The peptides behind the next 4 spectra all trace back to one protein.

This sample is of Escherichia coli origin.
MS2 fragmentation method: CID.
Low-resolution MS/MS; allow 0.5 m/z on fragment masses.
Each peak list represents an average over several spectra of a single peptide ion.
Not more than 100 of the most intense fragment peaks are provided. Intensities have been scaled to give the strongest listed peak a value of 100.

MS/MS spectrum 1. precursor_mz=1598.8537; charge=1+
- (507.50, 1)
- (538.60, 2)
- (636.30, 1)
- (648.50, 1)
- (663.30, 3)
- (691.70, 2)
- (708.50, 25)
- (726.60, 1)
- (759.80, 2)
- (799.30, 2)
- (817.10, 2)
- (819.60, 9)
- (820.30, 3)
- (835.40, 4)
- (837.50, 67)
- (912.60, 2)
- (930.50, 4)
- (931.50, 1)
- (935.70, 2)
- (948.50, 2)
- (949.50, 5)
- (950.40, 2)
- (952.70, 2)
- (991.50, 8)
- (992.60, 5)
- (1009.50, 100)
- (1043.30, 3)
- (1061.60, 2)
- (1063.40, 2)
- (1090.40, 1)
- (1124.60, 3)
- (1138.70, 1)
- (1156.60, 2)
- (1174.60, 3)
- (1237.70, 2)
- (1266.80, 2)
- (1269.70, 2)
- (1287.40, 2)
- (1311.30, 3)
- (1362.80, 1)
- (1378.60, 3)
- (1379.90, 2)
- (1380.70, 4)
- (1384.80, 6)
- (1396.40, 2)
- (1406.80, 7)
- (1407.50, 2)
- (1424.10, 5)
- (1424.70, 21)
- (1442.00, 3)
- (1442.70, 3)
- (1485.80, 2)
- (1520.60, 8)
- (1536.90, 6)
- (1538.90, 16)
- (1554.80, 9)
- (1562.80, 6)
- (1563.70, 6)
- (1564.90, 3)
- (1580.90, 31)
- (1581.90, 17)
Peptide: ITFIDGDEGILLHR (99%)
Ions assigned: 708.50 y(6); 819.60 y(7)-H2O; 837.50 y(7); 991.50 y(9)-H2O; 992.60 y(9)-H2O M+1; 1009.50 y(9); 1124.60 y(10); 1237.70 y(11); 1424.70 b(13); 1485.80 y(13); 1580.90 prec-H2O

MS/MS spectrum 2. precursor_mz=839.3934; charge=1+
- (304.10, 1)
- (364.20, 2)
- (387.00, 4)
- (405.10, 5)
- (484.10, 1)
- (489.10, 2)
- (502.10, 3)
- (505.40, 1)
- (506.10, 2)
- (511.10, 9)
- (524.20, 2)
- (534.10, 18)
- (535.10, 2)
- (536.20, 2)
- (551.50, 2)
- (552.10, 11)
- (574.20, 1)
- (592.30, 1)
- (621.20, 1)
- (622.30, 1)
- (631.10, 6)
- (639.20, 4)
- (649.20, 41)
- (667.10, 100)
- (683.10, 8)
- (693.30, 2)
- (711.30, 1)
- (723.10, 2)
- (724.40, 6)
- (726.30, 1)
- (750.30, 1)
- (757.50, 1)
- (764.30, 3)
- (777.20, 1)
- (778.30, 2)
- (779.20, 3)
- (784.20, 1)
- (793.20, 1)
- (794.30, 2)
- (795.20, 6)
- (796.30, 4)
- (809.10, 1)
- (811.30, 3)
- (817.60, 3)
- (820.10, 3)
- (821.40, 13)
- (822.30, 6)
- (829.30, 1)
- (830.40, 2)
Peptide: GVFTFDPG (99%)
Ions assigned: 534.10 b(5)-H2O; 535.10 b(5)-H2O M+1; 552.10 b(5); 649.20 b(6)-H2O; 667.10 b(6); 683.10 y(6); 821.40 prec-H2O

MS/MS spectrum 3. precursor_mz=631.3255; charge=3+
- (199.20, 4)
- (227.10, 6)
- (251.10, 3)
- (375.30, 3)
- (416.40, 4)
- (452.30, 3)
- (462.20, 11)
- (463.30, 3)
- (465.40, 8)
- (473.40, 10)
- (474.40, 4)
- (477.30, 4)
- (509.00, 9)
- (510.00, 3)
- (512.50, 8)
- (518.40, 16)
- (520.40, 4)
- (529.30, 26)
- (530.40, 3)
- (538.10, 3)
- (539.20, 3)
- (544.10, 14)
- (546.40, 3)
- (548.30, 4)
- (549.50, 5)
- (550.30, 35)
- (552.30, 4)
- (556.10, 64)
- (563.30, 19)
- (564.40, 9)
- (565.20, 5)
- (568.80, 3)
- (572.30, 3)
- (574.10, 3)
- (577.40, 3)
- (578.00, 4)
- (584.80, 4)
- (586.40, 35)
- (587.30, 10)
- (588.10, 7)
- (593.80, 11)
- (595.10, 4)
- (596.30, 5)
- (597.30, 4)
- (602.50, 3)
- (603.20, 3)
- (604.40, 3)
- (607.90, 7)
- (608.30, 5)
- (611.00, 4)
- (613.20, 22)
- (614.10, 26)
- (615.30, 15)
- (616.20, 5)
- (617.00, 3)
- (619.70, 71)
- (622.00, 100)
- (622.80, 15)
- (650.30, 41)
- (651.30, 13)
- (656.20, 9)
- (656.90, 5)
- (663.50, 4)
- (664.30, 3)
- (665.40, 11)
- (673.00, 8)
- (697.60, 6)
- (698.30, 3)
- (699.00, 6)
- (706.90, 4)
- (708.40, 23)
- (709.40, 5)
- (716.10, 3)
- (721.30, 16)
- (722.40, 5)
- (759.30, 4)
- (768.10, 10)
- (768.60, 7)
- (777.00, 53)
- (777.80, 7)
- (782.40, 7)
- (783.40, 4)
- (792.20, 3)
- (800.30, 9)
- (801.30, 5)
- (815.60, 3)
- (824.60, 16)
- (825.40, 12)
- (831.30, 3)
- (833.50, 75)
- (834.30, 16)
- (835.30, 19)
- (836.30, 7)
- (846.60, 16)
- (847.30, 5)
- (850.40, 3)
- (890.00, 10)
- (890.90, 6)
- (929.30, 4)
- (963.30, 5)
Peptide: LILHADHEQNASTSTVR (99%)
Ions assigned: 227.10 b(2); 375.30 y(3); 462.20 y(4); 463.30 y(4) M+1; 473.40 y(9)-H2O^2; 477.30 b(4); 518.40 y(14)^3; 529.30 b(9)^2; 548.30 b(5); 556.10 y(15)^3; 563.30 y(5); 564.40 y(5) M+1; 586.40 b(10)^2; 593.80 y(16)^3; 622.00 b(11)^2; 650.30 y(6); 651.30 y(6) M+1; 665.40 b(12)^2; 708.40 y(13)^2; 721.30 y(7); 722.40 y(7) M+1; 777.00 y(14)^2; 800.30 b(7); 801.30 b(7) M+1; 833.50 y(15)^2; 835.30 y(8); 836.30 y(8) M+1; 890.00 y(16)^2

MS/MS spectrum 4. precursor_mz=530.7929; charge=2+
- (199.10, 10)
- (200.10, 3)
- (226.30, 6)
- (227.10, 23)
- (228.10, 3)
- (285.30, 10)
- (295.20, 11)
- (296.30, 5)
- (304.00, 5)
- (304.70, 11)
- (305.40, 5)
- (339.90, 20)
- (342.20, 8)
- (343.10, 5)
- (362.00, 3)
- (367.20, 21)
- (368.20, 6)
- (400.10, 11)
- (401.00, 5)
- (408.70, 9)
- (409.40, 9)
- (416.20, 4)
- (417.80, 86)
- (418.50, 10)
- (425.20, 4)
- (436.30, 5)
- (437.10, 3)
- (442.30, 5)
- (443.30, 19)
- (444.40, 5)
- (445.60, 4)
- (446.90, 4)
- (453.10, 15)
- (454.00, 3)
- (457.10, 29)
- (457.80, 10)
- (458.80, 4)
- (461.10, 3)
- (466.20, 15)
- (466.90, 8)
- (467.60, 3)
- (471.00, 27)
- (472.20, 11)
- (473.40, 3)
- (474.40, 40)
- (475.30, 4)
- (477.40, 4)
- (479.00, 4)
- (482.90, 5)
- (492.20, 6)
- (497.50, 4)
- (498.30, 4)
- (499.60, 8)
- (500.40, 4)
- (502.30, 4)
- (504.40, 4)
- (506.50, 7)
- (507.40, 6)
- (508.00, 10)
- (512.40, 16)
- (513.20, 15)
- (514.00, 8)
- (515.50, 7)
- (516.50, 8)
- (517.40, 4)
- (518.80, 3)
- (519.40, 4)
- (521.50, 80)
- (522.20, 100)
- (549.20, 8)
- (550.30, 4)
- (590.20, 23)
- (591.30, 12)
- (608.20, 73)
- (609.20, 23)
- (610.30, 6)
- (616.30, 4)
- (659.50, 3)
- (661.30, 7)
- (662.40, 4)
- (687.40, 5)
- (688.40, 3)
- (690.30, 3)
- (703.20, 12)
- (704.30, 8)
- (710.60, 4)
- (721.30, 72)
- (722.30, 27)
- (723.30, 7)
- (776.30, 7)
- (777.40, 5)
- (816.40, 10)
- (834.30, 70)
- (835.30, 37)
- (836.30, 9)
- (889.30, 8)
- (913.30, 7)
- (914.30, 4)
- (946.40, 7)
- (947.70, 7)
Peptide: ILILHADHE (99%)
Ions assigned: 199.10 a(2); 227.10 b(2); 304.70 y(5)^2; 400.10 y(3); 417.80 y(7)^2; 453.10 b(4) or y(4)-H2O; 471.00 y(4); 474.40 y(8)^2; 521.50 prec-H2O^2; 590.20 b(5) or y(5)-H2O; 608.20 y(5); 609.20 y(5) M+1; 661.30 b(6); 662.40 b(6) M+1; 703.20 y(6)-H2O; 721.30 y(6); 722.30 y(6) M+1; 776.30 b(7); 816.40 y(7)-H2O; 834.30 y(7); 835.30 y(7) M+1; 913.30 b(8); 914.30 b(8) M+1

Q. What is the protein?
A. Citrate synthase (gltA, P0ABH7).

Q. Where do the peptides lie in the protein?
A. GVFTFDPG (39-46), ITFIDGDEGILLHR (57-70), ILILHADHE (223-231), LILHADHEQNASTSTVR (224-240).

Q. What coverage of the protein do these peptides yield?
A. The peptides include 40 of the 427 residues of the protein (9%).